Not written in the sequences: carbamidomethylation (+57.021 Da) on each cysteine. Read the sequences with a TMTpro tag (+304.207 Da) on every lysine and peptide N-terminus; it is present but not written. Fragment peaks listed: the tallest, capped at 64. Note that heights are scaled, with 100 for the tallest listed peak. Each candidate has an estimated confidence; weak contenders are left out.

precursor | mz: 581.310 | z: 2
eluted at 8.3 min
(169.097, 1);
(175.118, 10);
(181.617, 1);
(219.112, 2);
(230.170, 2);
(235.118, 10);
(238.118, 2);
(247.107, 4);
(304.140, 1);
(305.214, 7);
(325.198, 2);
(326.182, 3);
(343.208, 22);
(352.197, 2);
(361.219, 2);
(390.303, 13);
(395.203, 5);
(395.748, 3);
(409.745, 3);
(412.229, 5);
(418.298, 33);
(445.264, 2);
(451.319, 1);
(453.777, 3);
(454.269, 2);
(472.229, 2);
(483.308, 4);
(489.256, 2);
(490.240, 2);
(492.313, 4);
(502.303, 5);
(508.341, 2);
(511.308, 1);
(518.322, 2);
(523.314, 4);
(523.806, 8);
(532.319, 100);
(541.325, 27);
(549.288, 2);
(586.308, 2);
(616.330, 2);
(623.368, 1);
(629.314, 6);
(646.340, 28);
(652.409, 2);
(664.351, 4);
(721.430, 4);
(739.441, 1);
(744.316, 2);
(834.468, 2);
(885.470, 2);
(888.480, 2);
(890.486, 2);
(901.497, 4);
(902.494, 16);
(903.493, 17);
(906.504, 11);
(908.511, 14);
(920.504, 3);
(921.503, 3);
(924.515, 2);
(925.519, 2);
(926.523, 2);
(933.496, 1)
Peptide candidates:
#1 IPHS[Phospho]PAR: secure, 99%
Chemical formula: C42[13C]7H82N13[15N]2O15P
Calculated monoisotopic mass: 1160.6028 Da
Bonds covered: 4 of 6
Source protein: Liprin-alpha-1 (PPFIA1, Q13136)
Residues: 705-711
Residues whose order the peaks leave open: P2-H3, P5-A6
Marked peaks: 169.097 (int. PA), 175.118 (y1), 235.118 (int. PH), 305.214 (whole tag), 325.198 (y3-H2O), 326.182 (y3-NH3), 343.208 (y3), 361.219 (b4-H3PO4++), 390.303 (a1), 409.745 (b5-H3PO4++), 412.229 (y4-H3PO4), 418.298 (b1), 445.264 (b6-H3PO4++), 532.319 (precursor-H3PO4++), 549.288 (y5-H3PO4), 646.340 (y6-H3PO4), 652.409 (b3), 721.430 (b4-H3PO4), 744.316 (y6)

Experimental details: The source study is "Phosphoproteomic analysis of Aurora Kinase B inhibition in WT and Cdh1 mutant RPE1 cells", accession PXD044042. Organism: Homo sapiens. Protein digestion was performed with trypsin. Mass spectrometer Orbitrap Eclipse, fragmentation HCD.